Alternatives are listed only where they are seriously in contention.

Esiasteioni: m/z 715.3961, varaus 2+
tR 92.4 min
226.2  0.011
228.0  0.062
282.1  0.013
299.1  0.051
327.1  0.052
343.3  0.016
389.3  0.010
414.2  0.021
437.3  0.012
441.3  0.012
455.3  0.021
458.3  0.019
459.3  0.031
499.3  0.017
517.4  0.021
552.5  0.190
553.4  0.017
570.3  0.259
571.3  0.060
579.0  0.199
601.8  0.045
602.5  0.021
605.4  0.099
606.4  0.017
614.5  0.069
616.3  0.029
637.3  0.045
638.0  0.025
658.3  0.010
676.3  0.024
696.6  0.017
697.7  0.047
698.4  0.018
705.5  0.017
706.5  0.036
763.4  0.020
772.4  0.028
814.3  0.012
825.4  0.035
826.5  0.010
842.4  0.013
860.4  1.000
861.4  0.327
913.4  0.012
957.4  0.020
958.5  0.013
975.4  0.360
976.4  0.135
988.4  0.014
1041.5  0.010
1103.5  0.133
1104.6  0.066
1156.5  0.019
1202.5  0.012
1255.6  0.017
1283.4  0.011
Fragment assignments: y5 (605.4); y6 +A (676.3); y8 +PS (860.4); y9 +D (975.4); y10 +K (1103.5); y10^2 (552.5); y11^2 +V (601.8); y12^2 +A (637.3); b3 +GVA (228.0); b5 +VK (455.3); b6 +D (570.3); b9 +PSA (825.4); y9-H2O (957.4); a4 (299.1); p-H2O^2 (706.5); b6+i (571.3); y5+i (606.4); b9+i (826.5); y8+i (861.4); y9+i (976.4); y10+i (1104.6)
Candidate: GVAVKDPSAPYGLR
Reliability: 0.99
Elemental formula: C64H104N18O19 | Monoisotopic mass: 1428.7725 Da | Intensity explained: 77%

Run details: Species sampled: Lathyrus oleraceus. Recorded for this sample: strain: k-3358 (low responsive); material: root; treatment: Rhizobium leguminosarum bv. viciae RCAM 1026 + arbuscular mycorrhizal fungi; time: 4 weeks growth; medium: non-sterile soil. Proteins were proteolysed with trypsin. The measurements used LTQ Orbitrap as the mass spectrometer and CID for fragmentation. Fragment tolerance: 0.5 m/z.